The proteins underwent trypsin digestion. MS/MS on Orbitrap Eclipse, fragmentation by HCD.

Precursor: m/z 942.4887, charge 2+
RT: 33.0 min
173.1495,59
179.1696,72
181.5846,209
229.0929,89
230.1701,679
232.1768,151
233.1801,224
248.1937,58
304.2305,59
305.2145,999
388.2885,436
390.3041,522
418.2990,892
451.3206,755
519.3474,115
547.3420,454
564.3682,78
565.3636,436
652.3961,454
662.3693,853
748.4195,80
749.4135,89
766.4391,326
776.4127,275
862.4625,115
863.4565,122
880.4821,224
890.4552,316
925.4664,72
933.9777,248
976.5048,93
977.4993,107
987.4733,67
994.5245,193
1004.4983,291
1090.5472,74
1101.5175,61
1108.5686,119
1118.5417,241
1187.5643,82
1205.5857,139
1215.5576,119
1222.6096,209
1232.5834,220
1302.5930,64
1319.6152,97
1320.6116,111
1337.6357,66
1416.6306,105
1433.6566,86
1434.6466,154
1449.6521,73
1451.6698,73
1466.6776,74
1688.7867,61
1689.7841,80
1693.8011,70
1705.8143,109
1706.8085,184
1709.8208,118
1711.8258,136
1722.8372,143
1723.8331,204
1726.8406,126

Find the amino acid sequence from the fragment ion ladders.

The precursor ion at m/z 942.4887 carries charge 2+, so its neutral mass is 1882.963 Da.

Reading from the C-terminal end, the y series starts at water plus a proton (19.018):
y1 451.3206: +432.3028 = K(+304.21)
y2 565.3636: +114.0430 = N
y3 652.3961: +87.0325 = S
y4 766.4391: +114.0430 = N
y5 880.4821: +114.0430 = N
y6 994.5245: +114.0424 = N
y7 1108.5686: +114.0441 = N
y8 1222.6096: +114.0410 = N
y9 1337.6357: +115.0261 = D
y10 1466.6776: +129.0419 = E
Mass difference, last y ion to MH+: 417.29 = L/I with the terminal +304.21

We read the b series from the N-terminus, starting from a proton (1.007):
b1 418.2990: +417.2917 = L/I with the terminal +304.21
b2 547.3420: +129.0430 = E
b3 662.3693: +115.0273 = D
b4 776.4127: +114.0434 = N
b5 890.4552: +114.0425 = N
b6 1004.4983: +114.0431 = N
b7 1118.5417: +114.0434 = N
b8 1232.5834: +114.0417 = N
b9 1319.6152: +87.0318 = S
b10 1433.6566: +114.0414 = N
What is left from the last b ion to MH+ less water: 432.30 = K(+304.21)

The spectrum matches (tmtpro)-LEDNNNNNSNK(tmtpro), whose calculated mass is 1882.963 Da. The steps do not tell L from I, so the letters chosen there are not shown by the ladders.

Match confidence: 0.99
Identified fragments: intact tag 305.2145 | b(1) 418.2990 | b(3) 662.3693 | y(1) 451.3206 | a(1) 390.3041 | y(3) 652.3961 | b(2) 547.3420 | y(2) 565.3636 | y(4) 766.4391 | b(5) 890.4552 | b(6) 1004.4983 | b(4) 776.4127 | parent-NH3(2+) 933.9777 | b(7) 1118.5417 | y(5) 880.4821 | b(8) 1232.5834 | y(8) 1222.6096 | y(6) 994.5245 | y(8)-NH3 1205.5857 | y(5)-NH3 863.4565 | b(8)-NH3 1215.5576 | y(7) 1108.5686 | a(5) 862.4625 | a(2) 519.3474 | y(9)-NH3 1320.6116 | y(6)-NH3 977.4993 | b(10)-NH3 1416.6306 | b(9) 1319.6152 | a(6) 976.5048 | NN internal 229.0929 | y(4)-NH3 749.4135 | b(10) 1433.6566 | a(4) 748.4195 | a(7) 1090.5472 | y(10) 1466.6776 | y(10)-NH3 1449.6521 | b(6)-NH3 987.4733 | y(9) 1337.6357 | b(9)-NH3 1302.5930 | b(7)-NH3 1101.5175